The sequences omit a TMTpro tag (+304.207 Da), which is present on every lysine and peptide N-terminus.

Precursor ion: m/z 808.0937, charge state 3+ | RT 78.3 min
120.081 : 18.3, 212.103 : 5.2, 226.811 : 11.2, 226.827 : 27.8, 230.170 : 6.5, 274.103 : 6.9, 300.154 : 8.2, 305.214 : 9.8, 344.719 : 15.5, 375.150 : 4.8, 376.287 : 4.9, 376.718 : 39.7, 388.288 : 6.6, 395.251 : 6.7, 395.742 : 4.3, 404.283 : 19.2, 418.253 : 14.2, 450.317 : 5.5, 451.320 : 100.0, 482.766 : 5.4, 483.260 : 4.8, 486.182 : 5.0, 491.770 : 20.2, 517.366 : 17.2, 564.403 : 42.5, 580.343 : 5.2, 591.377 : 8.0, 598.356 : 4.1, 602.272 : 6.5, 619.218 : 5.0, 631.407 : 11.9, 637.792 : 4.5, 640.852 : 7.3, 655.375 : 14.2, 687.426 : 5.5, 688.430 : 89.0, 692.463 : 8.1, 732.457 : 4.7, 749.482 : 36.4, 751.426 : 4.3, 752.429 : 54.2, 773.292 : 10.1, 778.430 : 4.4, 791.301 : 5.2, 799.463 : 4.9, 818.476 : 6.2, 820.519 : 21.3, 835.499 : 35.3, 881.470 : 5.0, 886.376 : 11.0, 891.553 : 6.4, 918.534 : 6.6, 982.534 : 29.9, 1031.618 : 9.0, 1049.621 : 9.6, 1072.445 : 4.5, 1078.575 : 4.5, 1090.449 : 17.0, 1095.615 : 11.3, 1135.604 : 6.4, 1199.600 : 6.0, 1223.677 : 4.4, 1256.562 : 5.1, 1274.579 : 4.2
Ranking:
1. VINGFM[+15.9949]IQGGGFEPGM[+15.9949]K | near certain
Mods: oxidation on M6 and oxidation on M16 | Molecular formula: C96[13C]14H174N22[15N]4O30S2 | Theoretical neutral mass: 2421.2682 Da | Error: -3.7 ppm | Intensity explained: 59% | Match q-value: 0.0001 | Order taken from the database: G9-F12
Fragment annotation:
120.081,F immonium
305.214,intact tag
344.719,y(4)-CH4SO²⁺
376.287,a(1)
376.718,y(4)²⁺
404.283,b(1)
451.320,y(1)
517.366,b(2)
580.343,y(2)-H2O
591.377,y(3)-CH4SO
598.356,y(2)
631.407,b(3)
655.375,y(3)
688.430,b(4)
752.429,y(4)
818.476,b(5)-NH3
835.499,b(5)
881.470,y(5)
918.534,b(6)-CH4SO
982.534,b(6)
1031.618,b(7)-CH4SO
1095.615,b(7)
1135.604,y(9)-CH4SO
1199.600,y(9)
1223.677,b(8)

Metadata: Digestion of the proteins employed trypsin. The experiment used Orbitrap Fusion Lumos as its mass spectrometer.